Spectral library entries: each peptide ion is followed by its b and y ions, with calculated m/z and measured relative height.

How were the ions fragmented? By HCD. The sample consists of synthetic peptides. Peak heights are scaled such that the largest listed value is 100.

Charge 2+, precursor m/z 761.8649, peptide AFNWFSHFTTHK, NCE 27
147.113 [37%] y1+
219.113 [20%] b2+
284.172 [21%] y2+
333.156 [52%] b3+
385.219 [11%] y3+
486.267 [24%] y4+
519.235 [20%] b4+
595.791 [15%] y9++
633.336 [20%] y5+
652.812 [100%] y10++
688.812 [15%] b11++
726.346 [19%] y11++
770.394 [24%] y6+
857.426 [63%] y7+
890.394 [10%] b7+
1004.495 [92%] y8+
1138.510 [8%] b9+
1190.574 [38%] y9+
1239.558 [12%] b10+
1304.617 [21%] y10+

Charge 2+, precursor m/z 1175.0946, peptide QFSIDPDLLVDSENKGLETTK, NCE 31
276.134 [40%] b2+
349.208 [34%] y3+
363.166 [58%] b3+
478.251 [30%] y4+
591.277 [19%] b5+
648.356 [56%] y6+
773.920 [19%] y14++
776.451 [20%] y7+
879.960 [100%] y16++
890.494 [32%] y8+
937.473 [34%] y17++
1106.569 [51%] y10+
1221.596 [95%] y11+
1320.664 [74%] y12+
1433.748 [30%] y13+
1546.832 [22%] y14+
1661.859 [22%] y15+
1758.912 [92%] y16+

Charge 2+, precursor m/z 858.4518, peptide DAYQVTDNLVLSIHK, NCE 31
147.113 [6%] y1+
187.071 [12%] b2+
284.172 [39%] y2+
350.135 [38%] b3+
397.256 [12%] y3+
478.193 [31%] b4+
484.288 [36%] y4+
570.325 [2%] y10++
577.262 [14%] b5+
597.372 [31%] y5+
619.859 [2%] y11++
678.309 [2%] b6+
696.440 [18%] y6+
765.420 [3%] y13++
809.524 [8%] y7+
907.379 [2%] b8+
923.567 [19%] y8+
1020.463 [7%] b9+
1038.594 [24%] y9+
1119.532 [3%] b10+
1139.642 [100%] y10+
1238.710 [57%] y11+
1366.769 [11%] y12+

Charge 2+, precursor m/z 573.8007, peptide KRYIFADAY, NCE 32
182.081 [100%] y1+
253.118 [32%] y2+
285.203 [5%] b2+
354.713 [4%] b5++
368.145 [2%] y3+
390.232 [10%] b6++
447.745 [64%] b7++
483.264 [15%] b8++
561.351 [17%] b4+
708.419 [17%] b5+
779.456 [26%] b6+
894.483 [77%] b7+
965.520 [26%] b8+
1018.499 [1%] y8+

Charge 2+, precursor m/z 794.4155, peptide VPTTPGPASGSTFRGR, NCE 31
175.119 [6%] y1+
197.128 [13%] b2+
232.140 [9%] y2+
298.176 [8%] b3+
388.242 [1%] y3+
399.224 [19%] b4+
518.270 [7%] y10++
535.310 [2%] y4+
546.781 [4%] y11++
553.298 [2%] b6+
595.307 [100%] y12++
636.358 [1%] y5+
645.831 [28%] y13++
678.849 [2%] b14++
696.355 [18%] y14++
707.360 [1%] b15++
723.390 [4%] y6+
744.881 [80%] y15++
780.411 [4%] y7+
867.443 [3%] y8+
1035.533 [5%] y10+
1092.554 [5%] y11+
1189.607 [33%] y12+
1290.655 [3%] y13+
1356.691 [3%] b14+
1391.703 [5%] y14+
1413.712 [2%] b15+

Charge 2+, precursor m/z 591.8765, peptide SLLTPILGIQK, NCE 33
147.113 [6%] y1+
201.123 [58%] b2+
275.171 [8%] y2+
314.207 [19%] b3+
384.753 [26%] y7++
388.255 [5%] y3+
415.255 [12%] b4+
435.276 [3%] y8++
445.277 [22%] y4+
558.361 [26%] y5+
671.445 [10%] y6+
768.498 [100%] y7+
869.545 [36%] y8+
982.630 [21%] y9+

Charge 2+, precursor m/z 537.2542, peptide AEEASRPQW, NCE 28
201.087 [69%] b2+
205.097 [14%] y1+
330.130 [17%] b3+
333.156 [1%] y2+
401.167 [4%] b4+
430.208 [15%] y3+
437.214 [2%] y7++
586.310 [9%] y4+
644.300 [18%] b6+
673.342 [41%] y5+
744.379 [55%] y6+
869.411 [15%] b8+
873.421 [100%] y7+
1002.464 [2%] y8+

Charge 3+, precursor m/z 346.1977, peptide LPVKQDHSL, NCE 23
132.102 [1%] y1+
219.134 [5%] y2+
356.193 [3%] y3+
364.190 [4%] y6++
413.725 [10%] y7++
453.246 [20%] b8++
462.251 [100%] y8++
471.220 [2%] y4+
599.278 [5%] y5+
727.373 [19%] y6+
826.442 [6%] y7+

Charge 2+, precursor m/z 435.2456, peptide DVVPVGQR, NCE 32
175.119 [10%] y1+
215.103 [38%] b2+
278.664 [23%] y5++
303.178 [1%] y2+
314.171 [2%] b3+
328.198 [2%] y6++
360.199 [15%] y3+
459.267 [12%] y4+
556.320 [100%] y5+
655.389 [14%] y6+